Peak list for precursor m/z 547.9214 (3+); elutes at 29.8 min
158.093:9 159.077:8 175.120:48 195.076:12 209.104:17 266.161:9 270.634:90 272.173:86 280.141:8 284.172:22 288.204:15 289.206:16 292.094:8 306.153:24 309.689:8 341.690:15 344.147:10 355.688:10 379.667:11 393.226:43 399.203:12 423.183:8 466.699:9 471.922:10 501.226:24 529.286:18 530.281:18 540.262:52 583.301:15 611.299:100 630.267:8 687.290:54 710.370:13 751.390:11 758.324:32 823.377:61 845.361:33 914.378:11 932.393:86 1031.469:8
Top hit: HAALM(+15.99)AVSSAGEGC(+57.02)HK
Assignment confidence: 0.99
Monoisotopic mass: 1640.7399 Da
Mass error: +1.5 ppm
Backbone bonds with an ion: 12 of 15
Protein's organism: Bombyx mori
Precursor neutral mass: 1640.742 Da
Residues the ladder does not order: H1-A2, G13-C14, H15-K16
Peak identities: b6 = 611.299, b5 2+ = 270.634, y9 = 932.393, y6 = 687.290, b5 = 540.262, b4 = 393.226, y8 = 845.361, y7 = 758.324, y4 = 501.226, b6 2+ = 306.153, y2 = 284.172, b2 = 209.104, a6 = 583.301, b7 = 710.370, b8 2+ = 399.203, y9-H2O = 914.378, y7 2+ = 379.667, y6 2+ = 344.147, b7 2+ = 355.688, y2-H2O = 266.161, y9 2+ = 466.699, b3 = 280.141, y8 2+ = 423.183, SA internal = 159.077, y10 = 1031.469, y5 = 630.267

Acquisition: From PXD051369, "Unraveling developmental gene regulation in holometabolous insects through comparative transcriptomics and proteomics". Source species: Bombyx mori. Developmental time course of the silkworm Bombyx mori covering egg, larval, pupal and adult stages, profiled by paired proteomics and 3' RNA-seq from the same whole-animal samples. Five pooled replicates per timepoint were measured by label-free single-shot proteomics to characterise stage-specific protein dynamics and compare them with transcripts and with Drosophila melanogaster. Conditions of this sample: material: whole animal; time: pupa, day 3 post-pupation; stage: pupa. Protein digestion was performed with trypsin. The instrument in this experiment was Orbitrap Exploris 480; ions were fragmented by HCD.